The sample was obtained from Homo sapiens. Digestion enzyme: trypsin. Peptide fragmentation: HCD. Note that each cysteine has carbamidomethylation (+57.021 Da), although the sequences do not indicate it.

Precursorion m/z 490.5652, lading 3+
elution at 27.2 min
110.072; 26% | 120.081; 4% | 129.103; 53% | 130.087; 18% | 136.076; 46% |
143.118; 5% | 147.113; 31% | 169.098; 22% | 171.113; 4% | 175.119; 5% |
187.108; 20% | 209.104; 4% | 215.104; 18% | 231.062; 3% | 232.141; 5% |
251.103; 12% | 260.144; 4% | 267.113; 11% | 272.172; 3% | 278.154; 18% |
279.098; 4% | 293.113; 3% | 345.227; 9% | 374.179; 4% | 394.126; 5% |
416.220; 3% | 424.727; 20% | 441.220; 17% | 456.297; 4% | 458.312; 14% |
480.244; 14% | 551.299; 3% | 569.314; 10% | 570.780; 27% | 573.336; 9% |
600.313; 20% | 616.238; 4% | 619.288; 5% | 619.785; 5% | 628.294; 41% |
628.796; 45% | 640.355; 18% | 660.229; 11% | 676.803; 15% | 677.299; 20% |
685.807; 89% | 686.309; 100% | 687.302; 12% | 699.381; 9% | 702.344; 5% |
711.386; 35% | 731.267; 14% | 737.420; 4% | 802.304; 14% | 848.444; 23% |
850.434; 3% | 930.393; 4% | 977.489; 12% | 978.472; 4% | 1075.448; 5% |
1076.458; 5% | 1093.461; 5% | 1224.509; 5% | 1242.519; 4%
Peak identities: imm. H 110.072, y(1)-H2O 129.103, y(1)-NH3 130.087, imm. Y 136.076, y(1) 147.113, a(2) 187.108, int. HA 209.104, b(2) 215.104, int. DD 231.062, int. DY-CO 251.103, y(2)-H2O 260.144, y(2) 278.154, int. DY 279.098, int. YE 293.113, int. DDY 394.126, y(7)^2 424.727, y(3) 441.220, y(8)-H2O^2 480.244, y(4)-H2O 551.299, y(4) 569.314, y(9)^2 570.780, y(10)-H2O^2 619.288, y(10)-NH3^2 619.785, y(10)^2 628.294, y(10)^2 13C 628.796, y(5) 640.355, y(11)-H2O^2 676.803, y(11)-NH3^2 677.299, y(11)^2 685.807, y(11)^2 13C 686.309, y(6) 711.386, y(7) 848.444, y(8) 977.489
Potential peptides:
1. VDDYEHAAKYMK | firm, 99%
Molecular formula: C65H96N16O21S
Mass error: +5.5 ppm
Matched intensity: 77%